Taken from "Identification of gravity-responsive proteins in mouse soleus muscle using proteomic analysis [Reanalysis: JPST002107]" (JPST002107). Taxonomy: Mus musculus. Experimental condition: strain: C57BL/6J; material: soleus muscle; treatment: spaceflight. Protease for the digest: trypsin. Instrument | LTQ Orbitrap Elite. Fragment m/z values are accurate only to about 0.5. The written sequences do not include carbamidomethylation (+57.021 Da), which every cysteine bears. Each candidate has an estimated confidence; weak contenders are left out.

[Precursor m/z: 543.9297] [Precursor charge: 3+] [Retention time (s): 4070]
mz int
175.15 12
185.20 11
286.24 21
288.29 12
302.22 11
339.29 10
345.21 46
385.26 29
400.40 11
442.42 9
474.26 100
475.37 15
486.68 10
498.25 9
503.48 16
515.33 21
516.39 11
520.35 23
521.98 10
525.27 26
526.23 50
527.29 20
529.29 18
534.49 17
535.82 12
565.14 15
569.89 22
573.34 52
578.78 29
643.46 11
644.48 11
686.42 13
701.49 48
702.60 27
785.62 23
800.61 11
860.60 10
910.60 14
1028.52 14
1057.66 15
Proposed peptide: GSQDSPENELGLDLR (0.99)
Molecular formula: C66H108N20O28
Precursor mass error: +1.9 ppm
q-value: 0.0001
Protein: Villin-like protein (Vill, Q91YD6)
Residues the ladder does not order: G1-S5, P6-E7, N8-E9, G11-D13
Explained peaks:
- 175.15: y1
- 288.29: y2
- 573.34: y5
- 686.42: y6
- 578.78: y10^2
- 701.49: b7
- 1057.66: b10
- 529.29: b10^2
- 385.26: y3-H2O
- 520.35: b10-H2O^2
- 702.60: b7 M+1